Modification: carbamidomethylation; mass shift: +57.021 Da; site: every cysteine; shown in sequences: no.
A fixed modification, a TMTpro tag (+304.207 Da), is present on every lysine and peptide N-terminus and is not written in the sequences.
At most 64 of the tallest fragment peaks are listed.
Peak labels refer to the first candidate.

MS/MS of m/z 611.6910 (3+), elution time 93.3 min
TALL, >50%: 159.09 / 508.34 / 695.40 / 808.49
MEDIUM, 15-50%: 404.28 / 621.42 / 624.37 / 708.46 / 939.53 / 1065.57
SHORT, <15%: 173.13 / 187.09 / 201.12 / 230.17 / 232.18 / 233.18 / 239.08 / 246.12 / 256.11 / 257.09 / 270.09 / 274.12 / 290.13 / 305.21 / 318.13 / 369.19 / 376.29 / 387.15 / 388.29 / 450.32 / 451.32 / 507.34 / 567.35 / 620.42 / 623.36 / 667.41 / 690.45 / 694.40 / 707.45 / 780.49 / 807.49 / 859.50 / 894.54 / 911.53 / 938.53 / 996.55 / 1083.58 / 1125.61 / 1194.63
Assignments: 451.32 -> y1 +K; 508.34 -> y2 +G; 621.42 -> y3 +L; 708.46 -> y4 +S; 894.54 -> y5 +W; 404.28 -> b1 +V; 567.35 -> b2 +Y; 624.37 -> b3 +G; 695.40 -> b4 +A; 808.49 -> b5 +L; 939.53 -> b6 +M; 1125.61 -> b7 +W; 690.45 -> y4-H2O; 1194.63 -> b8-H2O; 376.29 -> a1; 667.41 -> a4; 780.49 -> a5; 911.53 -> a6; 173.13 -> int(SL-CO); 201.12 -> int(SL); 246.12 -> int(WS-CO); 256.11 -> int(WS-H2O); 274.12 -> int(WS); 290.13 -> int(MW-CO); 318.13 -> int(MW); 159.09 -> immonium W; 305.21 -> whole tag
Suggested sequence: VYGALMWSLGK
Assignment confidence: almost certain
Molecular formula: C74[13C]14H139N15[15N]4O20S | Calculated mass: 1832.0516 Da | Share of listed intensity explained: 90% | Cleavages seen: 10 of 10 | Neutral mass: 1832.051 Da | Order not shown by the fragments: none

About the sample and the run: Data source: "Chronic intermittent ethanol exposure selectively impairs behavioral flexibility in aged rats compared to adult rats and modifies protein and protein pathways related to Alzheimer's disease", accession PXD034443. This sample is of Rattus norvegicus origin. Digestion protease: trypsin. Spectrometer: Q Exactive HF.